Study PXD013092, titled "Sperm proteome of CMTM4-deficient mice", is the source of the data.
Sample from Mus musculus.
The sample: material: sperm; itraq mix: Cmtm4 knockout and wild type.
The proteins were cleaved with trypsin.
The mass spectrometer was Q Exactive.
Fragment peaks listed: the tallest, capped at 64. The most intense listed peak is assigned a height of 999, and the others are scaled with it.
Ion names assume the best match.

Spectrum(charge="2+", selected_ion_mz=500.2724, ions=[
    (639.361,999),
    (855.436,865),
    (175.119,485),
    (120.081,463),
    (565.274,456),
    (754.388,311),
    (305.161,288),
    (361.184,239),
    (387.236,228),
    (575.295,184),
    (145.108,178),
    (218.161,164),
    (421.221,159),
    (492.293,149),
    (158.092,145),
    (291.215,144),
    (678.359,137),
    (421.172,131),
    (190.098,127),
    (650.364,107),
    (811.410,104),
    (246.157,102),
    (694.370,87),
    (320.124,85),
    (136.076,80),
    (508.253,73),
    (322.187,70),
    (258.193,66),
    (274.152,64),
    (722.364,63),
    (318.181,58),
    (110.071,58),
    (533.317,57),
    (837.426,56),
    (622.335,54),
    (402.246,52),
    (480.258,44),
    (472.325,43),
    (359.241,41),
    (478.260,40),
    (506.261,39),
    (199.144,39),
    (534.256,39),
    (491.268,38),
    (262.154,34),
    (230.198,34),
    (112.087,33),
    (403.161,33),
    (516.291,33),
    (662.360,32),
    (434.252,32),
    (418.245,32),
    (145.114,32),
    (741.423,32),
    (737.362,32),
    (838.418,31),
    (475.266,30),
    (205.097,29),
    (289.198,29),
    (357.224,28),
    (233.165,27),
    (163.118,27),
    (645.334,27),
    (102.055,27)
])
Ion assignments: 175.119: y1, 322.187: y2, 492.293: y4, 639.361: y5, 754.388: y6, 246.157: b1, 361.184: b2, 508.253: b3, 565.274: b4, 678.359: b5, 158.092: y1-NH3, 305.161: y2-NH3, 418.245: y3-NH3, 475.266: y4-NH3, 622.335: y5-NH3, 737.362: y6-NH3, 218.161: a1, 480.258: a3, 650.364: a5, 491.268: p-H2O 2+, 205.097: int. FG, 318.181: int. FGI, 320.124: int. DFG, 112.087: imm R-NH3, 120.081: imm F, 145.108: cleaved tag
Plausible peptides:
1) (+144.10)-TDFGIFR	99%
Calculated monoisotopic mass: 998.5307 Da; Error: -0.5 ppm; Intensity explained: 60%; Source protein: Methylcrotonoyl-CoA carboxylase beta chain, mitochondrial (Mccc2, Q3ULD5); Residues: 556-562; Measured neutral mass: 998.530 Da; Order not shown by the fragments: none